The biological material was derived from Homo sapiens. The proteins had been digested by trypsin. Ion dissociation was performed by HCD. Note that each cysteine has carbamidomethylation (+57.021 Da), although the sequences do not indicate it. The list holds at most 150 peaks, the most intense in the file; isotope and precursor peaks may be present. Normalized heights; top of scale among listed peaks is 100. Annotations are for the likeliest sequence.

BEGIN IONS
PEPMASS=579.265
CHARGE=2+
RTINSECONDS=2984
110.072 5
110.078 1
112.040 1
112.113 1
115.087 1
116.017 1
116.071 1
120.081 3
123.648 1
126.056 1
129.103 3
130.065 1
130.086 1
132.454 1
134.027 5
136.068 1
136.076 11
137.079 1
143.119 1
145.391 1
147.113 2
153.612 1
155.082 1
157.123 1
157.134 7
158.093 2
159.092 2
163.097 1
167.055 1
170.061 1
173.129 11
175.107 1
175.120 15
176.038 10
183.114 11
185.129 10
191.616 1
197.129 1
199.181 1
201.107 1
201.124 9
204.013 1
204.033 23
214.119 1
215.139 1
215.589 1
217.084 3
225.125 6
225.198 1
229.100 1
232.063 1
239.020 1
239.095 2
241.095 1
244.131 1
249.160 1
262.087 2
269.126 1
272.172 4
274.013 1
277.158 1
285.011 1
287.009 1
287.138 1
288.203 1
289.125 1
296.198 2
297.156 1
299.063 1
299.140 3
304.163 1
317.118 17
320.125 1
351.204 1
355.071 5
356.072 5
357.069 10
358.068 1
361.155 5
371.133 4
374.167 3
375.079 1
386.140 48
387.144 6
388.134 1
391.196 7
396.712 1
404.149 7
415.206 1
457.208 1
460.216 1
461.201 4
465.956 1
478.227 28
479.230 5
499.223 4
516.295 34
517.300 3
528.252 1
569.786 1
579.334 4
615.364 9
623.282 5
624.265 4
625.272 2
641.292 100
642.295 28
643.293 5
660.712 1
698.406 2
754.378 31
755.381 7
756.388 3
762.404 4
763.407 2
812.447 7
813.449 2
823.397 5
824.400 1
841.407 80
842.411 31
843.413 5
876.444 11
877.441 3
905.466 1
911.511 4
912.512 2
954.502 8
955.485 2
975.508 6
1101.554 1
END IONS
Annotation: imm(Y) 136.076; imm(Y) isotope 137.079; y1-NH3 158.093; int IS-CO 173.129; y1 175.120; int IS-H2O 183.114; int IS 201.124; int SE 217.084; int IY-CO 249.160; int IY 277.158; y2-NH3 287.138; y2 304.163; y3-NH3 374.167; y3 391.196; y4-H2O 460.216; y4-NH3 461.201; y4 478.227; y4 isotope 479.230; y5-H2O 623.282; y5-NH3 624.265; y5-NH3 isotope 625.272; y5 641.292; y5 isotope 642.295; y5 2nd isotope 643.293; y6 754.378; y6 isotope 755.381; y6 2nd isotope 756.388; y7-H2O 823.397; y7-H2O isotope 824.400; y7 841.407; y7 isotope 842.411; y7 2nd isotope 843.413; y8 954.502
Possible identities:
* (carb)-CISIYSSER [strong, 90%]
Formula: C47H76N14O18S | Bond coverage: 8 of 8 | Protein: Semaphorin-7A (SEMA7A, O75326) | Protein positions: 518-526 | Species: Homo sapiens